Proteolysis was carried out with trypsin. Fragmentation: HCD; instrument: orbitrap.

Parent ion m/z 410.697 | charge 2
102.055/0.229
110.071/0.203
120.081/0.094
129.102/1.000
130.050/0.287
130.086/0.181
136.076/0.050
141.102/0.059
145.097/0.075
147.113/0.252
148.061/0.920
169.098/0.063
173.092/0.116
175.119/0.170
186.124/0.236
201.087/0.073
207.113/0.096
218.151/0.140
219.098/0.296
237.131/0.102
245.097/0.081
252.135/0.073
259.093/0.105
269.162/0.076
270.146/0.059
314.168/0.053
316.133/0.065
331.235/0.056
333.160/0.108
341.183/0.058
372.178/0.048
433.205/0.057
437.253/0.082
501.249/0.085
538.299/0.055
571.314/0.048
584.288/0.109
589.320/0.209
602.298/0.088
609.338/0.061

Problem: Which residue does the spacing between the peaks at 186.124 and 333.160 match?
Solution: Peak-to-peak difference 147.036; matches methionine (M) with oxidation, residue mass 147.035.

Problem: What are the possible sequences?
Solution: GKM[+15.9949]PATAE
Probability: 0.99

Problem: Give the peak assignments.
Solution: imm. E 102.06; y1-18 130.05; y1 148.06; b2-17 169.10; b2 186.12; y2-18 201.09; y2 219.10; int PAT-18 252.14; b3-64 269.16; int PAT 270.15; b3-17 316.13; b3 333.16; int PATA 341.18; b5-64 437.25; b5 501.25; b6-64 538.30; b6-18 584.29; b6 602.30; b7-64 609.34